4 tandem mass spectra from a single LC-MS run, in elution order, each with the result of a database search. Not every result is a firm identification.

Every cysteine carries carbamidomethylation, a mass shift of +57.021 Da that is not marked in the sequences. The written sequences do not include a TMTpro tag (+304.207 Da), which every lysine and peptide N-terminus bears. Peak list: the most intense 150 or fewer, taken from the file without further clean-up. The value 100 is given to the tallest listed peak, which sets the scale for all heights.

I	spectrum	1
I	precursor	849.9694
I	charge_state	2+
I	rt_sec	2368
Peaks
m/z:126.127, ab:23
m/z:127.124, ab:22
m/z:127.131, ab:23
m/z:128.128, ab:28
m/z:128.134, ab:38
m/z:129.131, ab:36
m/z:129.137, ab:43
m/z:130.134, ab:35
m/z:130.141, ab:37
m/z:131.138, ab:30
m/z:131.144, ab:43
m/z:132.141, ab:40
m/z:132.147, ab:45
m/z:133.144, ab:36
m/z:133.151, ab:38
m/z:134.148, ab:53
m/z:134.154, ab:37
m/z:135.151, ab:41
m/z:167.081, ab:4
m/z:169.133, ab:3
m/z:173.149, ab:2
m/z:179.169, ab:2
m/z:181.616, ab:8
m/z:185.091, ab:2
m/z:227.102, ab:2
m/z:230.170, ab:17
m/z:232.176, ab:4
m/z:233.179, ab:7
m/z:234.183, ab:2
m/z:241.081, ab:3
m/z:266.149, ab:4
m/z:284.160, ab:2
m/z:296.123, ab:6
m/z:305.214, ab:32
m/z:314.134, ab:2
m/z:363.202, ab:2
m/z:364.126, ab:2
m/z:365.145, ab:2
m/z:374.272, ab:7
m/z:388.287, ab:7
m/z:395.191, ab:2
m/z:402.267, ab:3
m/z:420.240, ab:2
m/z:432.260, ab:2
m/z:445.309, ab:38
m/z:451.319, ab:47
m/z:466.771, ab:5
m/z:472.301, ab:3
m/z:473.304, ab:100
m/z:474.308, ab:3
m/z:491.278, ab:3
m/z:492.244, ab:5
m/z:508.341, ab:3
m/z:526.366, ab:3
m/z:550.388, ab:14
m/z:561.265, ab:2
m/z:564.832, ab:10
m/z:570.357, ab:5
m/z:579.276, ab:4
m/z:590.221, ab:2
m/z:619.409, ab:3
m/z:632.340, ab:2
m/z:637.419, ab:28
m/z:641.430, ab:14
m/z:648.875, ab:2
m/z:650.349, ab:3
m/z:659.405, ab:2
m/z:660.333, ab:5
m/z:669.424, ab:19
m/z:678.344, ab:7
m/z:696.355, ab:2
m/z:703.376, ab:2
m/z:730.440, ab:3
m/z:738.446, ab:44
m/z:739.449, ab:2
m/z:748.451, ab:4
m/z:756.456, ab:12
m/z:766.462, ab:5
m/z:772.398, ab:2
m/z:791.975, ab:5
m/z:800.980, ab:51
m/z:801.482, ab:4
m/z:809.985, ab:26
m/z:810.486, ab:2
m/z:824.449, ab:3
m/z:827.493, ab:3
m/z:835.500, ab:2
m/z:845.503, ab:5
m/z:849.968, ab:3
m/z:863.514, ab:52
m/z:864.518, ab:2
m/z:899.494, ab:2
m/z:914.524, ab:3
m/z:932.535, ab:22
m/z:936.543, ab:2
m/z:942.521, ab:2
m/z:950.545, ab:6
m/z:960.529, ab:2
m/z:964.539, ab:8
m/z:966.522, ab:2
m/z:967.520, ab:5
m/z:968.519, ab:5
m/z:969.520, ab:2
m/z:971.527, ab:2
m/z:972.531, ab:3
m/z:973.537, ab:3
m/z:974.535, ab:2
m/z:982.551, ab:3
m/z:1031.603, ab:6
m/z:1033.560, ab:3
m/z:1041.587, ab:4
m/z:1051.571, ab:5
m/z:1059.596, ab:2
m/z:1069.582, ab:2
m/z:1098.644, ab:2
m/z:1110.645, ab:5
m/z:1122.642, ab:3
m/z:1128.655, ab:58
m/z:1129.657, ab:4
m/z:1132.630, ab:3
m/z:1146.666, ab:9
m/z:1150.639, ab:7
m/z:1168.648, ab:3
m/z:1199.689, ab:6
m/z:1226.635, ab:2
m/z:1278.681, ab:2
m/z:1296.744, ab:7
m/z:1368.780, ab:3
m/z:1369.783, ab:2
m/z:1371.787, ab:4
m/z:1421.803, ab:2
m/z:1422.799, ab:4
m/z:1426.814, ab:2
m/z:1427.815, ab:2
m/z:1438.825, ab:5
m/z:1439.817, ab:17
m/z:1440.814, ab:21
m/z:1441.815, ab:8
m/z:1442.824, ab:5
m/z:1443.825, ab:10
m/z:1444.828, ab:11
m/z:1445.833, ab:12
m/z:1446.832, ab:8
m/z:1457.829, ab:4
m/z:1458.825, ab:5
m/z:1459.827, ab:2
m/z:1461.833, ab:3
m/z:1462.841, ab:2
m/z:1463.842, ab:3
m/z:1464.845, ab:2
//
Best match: PAPVS[Phospho]PESVK, 99%
Assignments: 451.32 [y1], 550.39 [y2], 637.42 [y3], 766.46 [y4], 863.51 [y5], 432.26 [y5++], 1226.64 [y8], 402.27 [b1], 473.30 [b2], 570.36 [b3], 669.42 [b4], 619.41 [y3-H2O], 748.45 [y4-H2O], 845.50 [y5-H2O], 932.54 [y6-H3PO4], 466.77 [y6-H3PO4++], 1031.60 [y7-H3PO4], 1128.66 [y8-H3PO4], 564.83 [y8-H3PO4++], 1199.69 [y9-H3PO4], 738.45 [b5-H3PO4], 835.50 [b6-H3PO4], 964.54 [b7-H3PO4], 1051.57 [b8-H3PO4], 1150.64 [b9-H3PO4], 374.27 [a1], 445.31 [a2], 641.43 [a4], 800.98 [p-H3PO4++], 849.97 [p++], 227.10 [internal-PE], 296.12 [internal-PES-H2O], 314.13 [internal-PES], 364.13 [internal-PVS[Phospho]], 590.22 [internal-PVS[Phospho]PE], 305.21 [tag ion], 126.13 [reporter ion], 127.12 [reporter ion], 127.13 [reporter ion], 128.13 [reporter ion], 128.13 [reporter ion], 129.13 [reporter ion], 129.14 [reporter ion], 130.13 [reporter ion], 130.14 [reporter ion], 131.14 [reporter ion], 131.14 [reporter ion], 132.14 [reporter ion], 132.15 [reporter ion], 133.14 [reporter ion], 133.15 [reporter ion], 134.15 [reporter ion], 134.15 [reporter ion], 135.15 [reporter ion], 474.31 [b2 isotope], 739.45 [b5-H3PO4 isotope], 801.48 [p-H3PO4++ isotope], 864.52 [y5 isotope], 1129.66 [y8-H3PO4 isotope]

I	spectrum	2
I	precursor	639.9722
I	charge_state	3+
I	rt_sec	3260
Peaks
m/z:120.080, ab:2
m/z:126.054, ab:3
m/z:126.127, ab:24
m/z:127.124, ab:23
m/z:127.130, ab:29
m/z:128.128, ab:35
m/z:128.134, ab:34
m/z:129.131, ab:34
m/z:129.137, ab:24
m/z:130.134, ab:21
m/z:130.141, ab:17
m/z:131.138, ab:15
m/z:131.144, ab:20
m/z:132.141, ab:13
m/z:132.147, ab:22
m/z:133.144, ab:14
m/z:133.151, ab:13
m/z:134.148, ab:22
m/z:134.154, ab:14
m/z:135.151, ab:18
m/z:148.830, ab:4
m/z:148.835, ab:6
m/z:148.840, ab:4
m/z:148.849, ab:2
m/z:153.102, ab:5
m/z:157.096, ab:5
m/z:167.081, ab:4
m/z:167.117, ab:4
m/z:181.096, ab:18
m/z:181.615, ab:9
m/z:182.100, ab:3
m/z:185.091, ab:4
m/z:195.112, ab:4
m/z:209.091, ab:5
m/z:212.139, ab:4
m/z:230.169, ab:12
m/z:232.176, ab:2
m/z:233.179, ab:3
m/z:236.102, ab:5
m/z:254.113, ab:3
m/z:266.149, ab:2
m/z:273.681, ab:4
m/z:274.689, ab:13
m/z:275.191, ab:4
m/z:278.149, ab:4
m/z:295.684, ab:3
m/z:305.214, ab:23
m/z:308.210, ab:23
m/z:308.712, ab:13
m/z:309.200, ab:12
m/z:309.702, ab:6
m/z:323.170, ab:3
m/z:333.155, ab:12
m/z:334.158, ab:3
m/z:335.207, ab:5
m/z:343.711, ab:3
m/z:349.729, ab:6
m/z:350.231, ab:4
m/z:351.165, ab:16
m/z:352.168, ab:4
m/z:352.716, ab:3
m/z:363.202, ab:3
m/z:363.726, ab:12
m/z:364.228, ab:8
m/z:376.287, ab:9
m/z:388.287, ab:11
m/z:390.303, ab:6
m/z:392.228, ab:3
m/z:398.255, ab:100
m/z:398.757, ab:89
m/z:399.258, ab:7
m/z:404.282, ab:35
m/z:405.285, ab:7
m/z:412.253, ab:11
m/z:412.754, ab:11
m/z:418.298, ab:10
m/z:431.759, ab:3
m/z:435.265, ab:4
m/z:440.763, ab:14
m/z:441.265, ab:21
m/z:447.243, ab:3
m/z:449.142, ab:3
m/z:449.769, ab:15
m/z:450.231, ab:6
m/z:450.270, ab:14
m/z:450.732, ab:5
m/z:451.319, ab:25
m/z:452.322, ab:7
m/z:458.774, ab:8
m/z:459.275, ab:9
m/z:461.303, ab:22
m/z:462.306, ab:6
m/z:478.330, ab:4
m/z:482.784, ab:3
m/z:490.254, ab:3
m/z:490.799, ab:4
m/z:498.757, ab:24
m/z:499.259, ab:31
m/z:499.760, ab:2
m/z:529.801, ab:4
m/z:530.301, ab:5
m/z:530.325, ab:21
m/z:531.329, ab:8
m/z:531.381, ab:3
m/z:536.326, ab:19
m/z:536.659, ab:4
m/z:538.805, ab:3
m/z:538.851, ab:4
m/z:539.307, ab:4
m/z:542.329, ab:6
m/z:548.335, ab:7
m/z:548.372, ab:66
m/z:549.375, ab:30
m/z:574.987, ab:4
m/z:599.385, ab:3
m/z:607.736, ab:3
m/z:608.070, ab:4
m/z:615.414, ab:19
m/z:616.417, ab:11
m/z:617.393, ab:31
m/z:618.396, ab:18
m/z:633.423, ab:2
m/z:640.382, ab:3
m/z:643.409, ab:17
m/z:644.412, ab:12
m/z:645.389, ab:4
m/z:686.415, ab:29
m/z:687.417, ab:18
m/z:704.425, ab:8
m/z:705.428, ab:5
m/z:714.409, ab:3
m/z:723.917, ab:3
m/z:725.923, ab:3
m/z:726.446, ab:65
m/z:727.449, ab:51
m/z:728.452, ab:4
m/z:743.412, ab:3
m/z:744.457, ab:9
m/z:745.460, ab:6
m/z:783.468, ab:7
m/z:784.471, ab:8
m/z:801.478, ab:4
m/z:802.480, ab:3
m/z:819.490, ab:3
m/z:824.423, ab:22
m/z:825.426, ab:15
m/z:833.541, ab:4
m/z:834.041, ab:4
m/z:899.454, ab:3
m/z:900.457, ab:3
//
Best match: VGS[Phospho]LT[Phospho]PPSS[Phospho]PK, 98%
Assignments: 451.32 [y1], 548.37 [y2], 274.69 [y2++], 899.45 [y5], 450.23 [y5++], 498.76 [y6++], 404.28 [b1], 461.30 [b2], 617.39 [y3-H3PO4], 309.20 [y3-H3PO4++], 704.43 [y4-H3PO4], 352.72 [y4-H3PO4++], 801.48 [y5-H3PO4], 449.77 [y6-H3PO4++], 530.33 [b3-H3PO4], 643.41 [b4-H3PO4], 824.42 [b5-H3PO4], 376.29 [a1], 449.14 [internal-PPSS[Phospho]], 305.21 [tag ion], 126.13 [reporter ion], 127.12 [reporter ion], 127.13 [reporter ion], 128.13 [reporter ion], 128.13 [reporter ion], 129.13 [reporter ion], 129.14 [reporter ion], 130.13 [reporter ion], 130.14 [reporter ion], 131.14 [reporter ion], 131.14 [reporter ion], 132.14 [reporter ion], 132.15 [reporter ion], 133.14 [reporter ion], 133.15 [reporter ion], 134.15 [reporter ion], 134.15 [reporter ion], 135.15 [reporter ion], 275.19 [y2++ isotope], 309.70 [y3-H3PO4++ isotope], 405.29 [b1 isotope], 450.27 [y6-H3PO4++ isotope], 450.73 [y5++ isotope], 452.32 [y1 isotope], 462.31 [b2 isotope], 531.33 [b3-H3PO4 isotope], 549.38 [y2 isotope], 618.40 [y3-H3PO4 isotope], 644.41 [b4-H3PO4 isotope], 705.43 [y4-H3PO4 isotope], 802.48 [y5-H3PO4 isotope], 825.43 [b5-H3PO4 isotope], 900.46 [y5 isotope]

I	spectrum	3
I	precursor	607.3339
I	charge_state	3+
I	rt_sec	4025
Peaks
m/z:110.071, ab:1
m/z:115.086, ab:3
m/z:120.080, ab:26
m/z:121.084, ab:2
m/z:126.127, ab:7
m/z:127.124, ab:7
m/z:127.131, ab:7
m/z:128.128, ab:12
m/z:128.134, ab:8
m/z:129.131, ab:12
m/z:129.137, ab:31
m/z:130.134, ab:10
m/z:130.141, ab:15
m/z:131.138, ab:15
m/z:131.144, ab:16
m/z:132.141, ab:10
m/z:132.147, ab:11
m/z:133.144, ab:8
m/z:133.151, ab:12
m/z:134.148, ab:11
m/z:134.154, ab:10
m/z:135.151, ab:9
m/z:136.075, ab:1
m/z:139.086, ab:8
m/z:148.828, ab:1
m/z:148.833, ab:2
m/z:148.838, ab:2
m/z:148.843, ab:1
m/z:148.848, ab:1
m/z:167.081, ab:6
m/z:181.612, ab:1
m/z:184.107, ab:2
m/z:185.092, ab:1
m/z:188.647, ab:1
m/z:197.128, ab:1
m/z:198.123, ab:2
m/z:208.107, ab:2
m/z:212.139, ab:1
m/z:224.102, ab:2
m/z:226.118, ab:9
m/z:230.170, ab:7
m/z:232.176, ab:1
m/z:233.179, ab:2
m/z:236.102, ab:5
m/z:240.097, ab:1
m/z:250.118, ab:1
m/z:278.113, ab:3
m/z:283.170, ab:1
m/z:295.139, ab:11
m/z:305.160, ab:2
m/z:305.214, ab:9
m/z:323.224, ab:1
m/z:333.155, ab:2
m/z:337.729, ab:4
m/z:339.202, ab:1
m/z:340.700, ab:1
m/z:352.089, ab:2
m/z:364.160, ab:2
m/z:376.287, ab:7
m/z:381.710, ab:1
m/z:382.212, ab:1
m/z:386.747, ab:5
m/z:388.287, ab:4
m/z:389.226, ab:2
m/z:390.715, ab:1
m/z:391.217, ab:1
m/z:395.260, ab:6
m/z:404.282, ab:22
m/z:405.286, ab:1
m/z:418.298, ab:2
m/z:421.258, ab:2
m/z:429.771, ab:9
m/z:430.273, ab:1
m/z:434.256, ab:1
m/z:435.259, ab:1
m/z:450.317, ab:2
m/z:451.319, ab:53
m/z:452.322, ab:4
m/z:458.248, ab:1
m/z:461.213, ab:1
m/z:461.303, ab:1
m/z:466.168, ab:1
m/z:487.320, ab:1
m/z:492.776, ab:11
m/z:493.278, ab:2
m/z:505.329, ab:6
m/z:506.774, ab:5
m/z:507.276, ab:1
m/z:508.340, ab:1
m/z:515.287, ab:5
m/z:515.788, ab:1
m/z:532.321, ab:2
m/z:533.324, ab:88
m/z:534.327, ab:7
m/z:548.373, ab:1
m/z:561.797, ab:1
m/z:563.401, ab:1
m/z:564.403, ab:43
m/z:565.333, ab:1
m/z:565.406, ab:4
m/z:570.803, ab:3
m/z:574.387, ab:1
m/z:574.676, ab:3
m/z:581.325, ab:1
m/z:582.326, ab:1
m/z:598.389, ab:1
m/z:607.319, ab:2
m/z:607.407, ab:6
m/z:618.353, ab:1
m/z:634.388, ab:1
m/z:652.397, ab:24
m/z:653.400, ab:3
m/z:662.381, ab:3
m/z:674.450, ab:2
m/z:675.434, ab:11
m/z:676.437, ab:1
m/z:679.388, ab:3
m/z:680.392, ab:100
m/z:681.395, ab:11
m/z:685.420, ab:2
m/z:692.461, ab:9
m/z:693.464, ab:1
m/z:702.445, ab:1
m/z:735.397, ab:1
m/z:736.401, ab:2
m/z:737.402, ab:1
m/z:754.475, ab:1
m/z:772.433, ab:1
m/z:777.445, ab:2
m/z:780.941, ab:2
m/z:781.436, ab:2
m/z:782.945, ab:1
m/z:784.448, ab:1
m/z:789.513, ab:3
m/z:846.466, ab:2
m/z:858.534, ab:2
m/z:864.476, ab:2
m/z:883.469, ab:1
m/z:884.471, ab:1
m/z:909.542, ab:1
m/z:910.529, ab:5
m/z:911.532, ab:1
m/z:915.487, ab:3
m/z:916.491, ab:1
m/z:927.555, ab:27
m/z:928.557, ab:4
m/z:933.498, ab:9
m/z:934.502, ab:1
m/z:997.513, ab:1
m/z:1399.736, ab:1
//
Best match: VEFPSS[Phospho]PQLK, 99%
Assignments: 451.32 [y1], 564.40 [y2], 692.46 [y3], 789.51 [y4], 395.26 [y4++], 570.80 [y7++], 404.28 [b1], 533.32 [b2], 680.39 [b3], 777.45 [b4], 864.48 [b5], 674.45 [y3-H2O], 675.43 [y3-NH3], 386.75 [y4-NH3++], 858.53 [y5-H3PO4], 429.77 [y5-H3PO4++], 561.80 [y7-H2O++], 662.38 [b3-H2O], 846.47 [b5-H2O], 933.50 [b6-H3PO4], 376.29 [a1], 505.33 [a2], 652.40 [a3], 574.68 [p-H3PO4+++], 167.08 [internal-PS-H2O], 185.09 [internal-PS], 198.12 [internal-PQ-CO], 226.12 [internal-PQ], 339.20 [internal-PQL], 352.09 [internal-PSS[Phospho]], 120.08 [imm(F)], 305.21 [tag ion], 126.13 [reporter ion], 127.12 [reporter ion], 127.13 [reporter ion], 128.13 [reporter ion], 128.13 [reporter ion], 129.13 [reporter ion], 129.14 [reporter ion], 130.13 [reporter ion], 130.14 [reporter ion], 131.14 [reporter ion], 131.14 [reporter ion], 132.14 [reporter ion], 132.15 [reporter ion], 133.14 [reporter ion], 133.15 [reporter ion], 134.15 [reporter ion], 134.15 [reporter ion], 135.15 [reporter ion], 121.08 [imm(F) isotope], 405.29 [b1 isotope], 430.27 [y5-H3PO4++ isotope], 452.32 [y1 isotope], 534.33 [b2 isotope], 565.41 [y2 isotope], 653.40 [a3 isotope], 676.44 [y3-NH3 isotope], 681.40 [b3 isotope], 693.46 [y3 isotope], 934.50 [b6-H3PO4 isotope]

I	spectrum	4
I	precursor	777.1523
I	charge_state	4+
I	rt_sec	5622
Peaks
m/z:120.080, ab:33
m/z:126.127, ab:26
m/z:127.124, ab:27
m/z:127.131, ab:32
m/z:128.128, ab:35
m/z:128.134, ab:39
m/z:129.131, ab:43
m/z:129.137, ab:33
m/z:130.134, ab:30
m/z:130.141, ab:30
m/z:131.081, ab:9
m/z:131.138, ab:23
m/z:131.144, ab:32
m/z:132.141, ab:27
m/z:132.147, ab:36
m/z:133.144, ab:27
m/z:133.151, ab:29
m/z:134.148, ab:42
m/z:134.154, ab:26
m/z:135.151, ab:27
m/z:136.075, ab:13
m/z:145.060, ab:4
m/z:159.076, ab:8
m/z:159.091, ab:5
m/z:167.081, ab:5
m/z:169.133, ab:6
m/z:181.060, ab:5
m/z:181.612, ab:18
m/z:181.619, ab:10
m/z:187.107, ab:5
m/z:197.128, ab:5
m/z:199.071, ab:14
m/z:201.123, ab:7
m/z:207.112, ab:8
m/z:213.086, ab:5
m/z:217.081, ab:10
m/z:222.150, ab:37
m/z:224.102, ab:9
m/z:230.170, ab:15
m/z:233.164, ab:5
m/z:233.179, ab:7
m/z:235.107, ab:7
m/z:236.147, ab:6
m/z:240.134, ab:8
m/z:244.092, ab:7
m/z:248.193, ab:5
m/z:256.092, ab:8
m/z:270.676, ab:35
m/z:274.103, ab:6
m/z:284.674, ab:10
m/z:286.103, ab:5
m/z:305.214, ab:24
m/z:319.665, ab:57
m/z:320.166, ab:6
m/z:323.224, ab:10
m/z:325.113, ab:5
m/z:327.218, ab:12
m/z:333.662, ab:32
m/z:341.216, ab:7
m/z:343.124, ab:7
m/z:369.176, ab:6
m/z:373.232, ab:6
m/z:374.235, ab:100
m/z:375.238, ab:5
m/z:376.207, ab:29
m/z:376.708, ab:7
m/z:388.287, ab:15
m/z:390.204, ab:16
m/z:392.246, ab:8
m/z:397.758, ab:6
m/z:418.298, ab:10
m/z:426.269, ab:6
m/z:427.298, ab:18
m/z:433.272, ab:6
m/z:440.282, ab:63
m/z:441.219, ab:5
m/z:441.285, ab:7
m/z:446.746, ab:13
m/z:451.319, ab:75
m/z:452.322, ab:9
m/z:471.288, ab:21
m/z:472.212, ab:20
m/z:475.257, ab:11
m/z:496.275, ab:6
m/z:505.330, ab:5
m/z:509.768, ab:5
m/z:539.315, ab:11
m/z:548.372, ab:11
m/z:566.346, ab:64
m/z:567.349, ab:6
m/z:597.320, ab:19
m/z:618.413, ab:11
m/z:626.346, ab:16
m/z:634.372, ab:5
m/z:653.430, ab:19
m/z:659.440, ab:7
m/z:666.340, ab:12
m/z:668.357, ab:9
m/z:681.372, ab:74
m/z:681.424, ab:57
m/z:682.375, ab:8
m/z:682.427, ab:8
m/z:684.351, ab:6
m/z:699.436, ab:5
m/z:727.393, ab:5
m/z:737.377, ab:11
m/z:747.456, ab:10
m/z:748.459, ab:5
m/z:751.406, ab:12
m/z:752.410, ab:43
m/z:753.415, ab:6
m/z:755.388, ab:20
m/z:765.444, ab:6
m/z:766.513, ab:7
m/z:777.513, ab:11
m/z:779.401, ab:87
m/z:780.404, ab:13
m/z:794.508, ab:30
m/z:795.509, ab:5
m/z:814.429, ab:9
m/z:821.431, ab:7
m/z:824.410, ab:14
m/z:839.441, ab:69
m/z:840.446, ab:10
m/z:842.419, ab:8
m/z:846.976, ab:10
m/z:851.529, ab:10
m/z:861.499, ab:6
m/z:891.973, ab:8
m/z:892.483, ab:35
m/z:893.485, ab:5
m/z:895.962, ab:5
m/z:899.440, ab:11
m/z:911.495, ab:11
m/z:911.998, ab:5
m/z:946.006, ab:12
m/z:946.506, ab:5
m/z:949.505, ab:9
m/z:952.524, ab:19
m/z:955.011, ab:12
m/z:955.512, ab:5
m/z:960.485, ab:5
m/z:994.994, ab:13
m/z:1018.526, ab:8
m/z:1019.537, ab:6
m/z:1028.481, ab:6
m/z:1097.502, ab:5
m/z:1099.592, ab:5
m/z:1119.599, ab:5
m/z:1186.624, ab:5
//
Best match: ISIENEQ[Deamidated]LVIGSYSQPSDSWDK as its M+1 isotope, 30% / ISIEN[Deamidated]EQLVIGSYSQPSDSWDK as its M+1 isotope, 10% / ISIENEQLVIGSYSQ[Deamidated]PSDSWDK as its M+1 isotope, 5%
Assignments, taking the likeliest candidate: 451.32 [y1], 566.35 [y2], 418.30 [b1], 505.33 [b2], 618.41 [b3], 747.46 [b4], 861.50 [b5], 136.08 [imm(Y)], 159.09 [imm(W)], 305.21 [tag ion], 126.13 [reporter ion], 127.12 [reporter ion], 127.13 [reporter ion], 128.13 [reporter ion], 128.13 [reporter ion], 129.13 [reporter ion], 129.14 [reporter ion], 130.13 [reporter ion], 130.14 [reporter ion], 131.14 [reporter ion], 131.14 [reporter ion], 132.14 [reporter ion], 132.15 [reporter ion], 133.14 [reporter ion], 133.15 [reporter ion], 134.15 [reporter ion], 134.15 [reporter ion], 135.15 [reporter ion], 452.32 [y1 isotope], 567.35 [y2 isotope], 748.46 [b4 isotope]

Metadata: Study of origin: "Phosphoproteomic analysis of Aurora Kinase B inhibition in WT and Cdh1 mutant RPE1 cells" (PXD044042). The origin of the sample is Homo sapiens. Sample details: strain: RPE1; material: cells; tmt mix: wild type and Cdh1 mutant, barasertib and untreated. Protease: trypsin. MS2 spectra: HCD, acquired on Orbitrap Eclipse.